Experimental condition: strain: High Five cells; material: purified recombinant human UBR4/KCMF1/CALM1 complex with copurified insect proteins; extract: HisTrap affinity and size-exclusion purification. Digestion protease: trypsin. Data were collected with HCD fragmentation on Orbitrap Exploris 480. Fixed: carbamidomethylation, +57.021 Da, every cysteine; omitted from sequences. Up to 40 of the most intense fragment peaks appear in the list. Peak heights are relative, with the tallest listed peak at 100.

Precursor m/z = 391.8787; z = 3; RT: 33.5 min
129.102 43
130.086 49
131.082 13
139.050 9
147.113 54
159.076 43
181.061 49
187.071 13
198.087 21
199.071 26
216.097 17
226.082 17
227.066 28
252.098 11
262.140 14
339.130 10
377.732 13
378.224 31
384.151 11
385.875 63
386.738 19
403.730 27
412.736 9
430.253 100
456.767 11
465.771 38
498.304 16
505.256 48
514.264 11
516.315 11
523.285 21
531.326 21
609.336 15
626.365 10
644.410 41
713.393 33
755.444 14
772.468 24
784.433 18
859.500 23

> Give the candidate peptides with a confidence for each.
QDASQLRLDK (confidence 0.99)

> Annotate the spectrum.
147.113 y1 | 262.140 y2 | 531.326 y4 | 644.410 y5 | 772.468 y6 | 386.738 y6(2+) | 859.500 y7 | 430.253 y7(2+) | 465.771 y8(2+) | 523.285 y9(2+) | 514.264 b9(2+) | 129.102 y1-H2O | 130.086 y1-NH3 | 755.444 y6-NH3 | 377.732 y6-H2O(2+) | 378.224 y6-NH3(2+) | 456.767 y8-H2O(2+) | 226.082 b2-H2O | 227.066 b2-NH3 | 384.151 b4-H2O | 505.256 b9-H2O(2+) | 216.097 a2 | 385.875 prec-H2O(3+) | 131.082 internal-AS-CO | 159.076 internal-AS | 187.071 internal-DA | 498.304 internal-LRLD

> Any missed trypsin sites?
1, after R7.

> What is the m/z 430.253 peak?
What appears at m/z 430.253 is y7(2+), namely the last 7 residues (SQLRLDK), charge 2+.

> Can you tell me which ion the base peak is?
m/z 430.253 is assigned as y7(2+), that is, the last 7 residues (SQLRLDK), charge 2+.

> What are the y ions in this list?
y1, y2, y4, y5, y6, y7, y8 and y9.